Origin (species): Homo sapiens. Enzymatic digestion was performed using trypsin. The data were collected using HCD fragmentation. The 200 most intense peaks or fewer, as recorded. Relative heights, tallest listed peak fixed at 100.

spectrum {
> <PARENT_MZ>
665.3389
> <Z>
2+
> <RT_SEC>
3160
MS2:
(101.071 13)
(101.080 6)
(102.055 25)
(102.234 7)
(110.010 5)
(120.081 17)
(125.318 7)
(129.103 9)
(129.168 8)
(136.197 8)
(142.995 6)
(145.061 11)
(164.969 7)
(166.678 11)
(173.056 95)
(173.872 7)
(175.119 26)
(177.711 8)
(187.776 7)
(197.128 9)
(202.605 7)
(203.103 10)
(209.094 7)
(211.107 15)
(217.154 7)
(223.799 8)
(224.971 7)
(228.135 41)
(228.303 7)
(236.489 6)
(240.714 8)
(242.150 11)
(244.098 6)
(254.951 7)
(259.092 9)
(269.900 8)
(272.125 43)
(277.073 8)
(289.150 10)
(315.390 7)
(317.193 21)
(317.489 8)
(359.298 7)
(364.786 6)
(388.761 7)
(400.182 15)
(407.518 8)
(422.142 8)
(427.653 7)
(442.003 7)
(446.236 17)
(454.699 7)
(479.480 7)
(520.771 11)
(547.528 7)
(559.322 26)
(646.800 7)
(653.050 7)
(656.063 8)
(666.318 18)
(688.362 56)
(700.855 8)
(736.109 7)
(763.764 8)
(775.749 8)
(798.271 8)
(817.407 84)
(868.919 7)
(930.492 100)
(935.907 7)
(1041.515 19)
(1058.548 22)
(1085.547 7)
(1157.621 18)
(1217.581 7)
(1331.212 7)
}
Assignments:
101.071	immonium Q
102.055	immonium E
145.061	a_1
173.056	b_1
175.119	y_1
228.135	int VQ
242.150	int QL
259.092	int EE
272.125	b_2
317.193	y_3
400.182	b_3
446.236	y_4
520.771	y_9-H2O++
559.322	y_5
688.362	y_6
817.407	y_7
930.492	y_8
1041.515	y_9-NH3
1058.548	y_9
1157.621	y_10
Leading candidate: [Carbamyl]-EVQLEELEAAR [99%]
Elemental formula: C55H92N16O22 | Mass error: +4.5 ppm | Explained intensity: 60% | Measured neutral mass: 1328.663 Da | Stretches of unproven order: none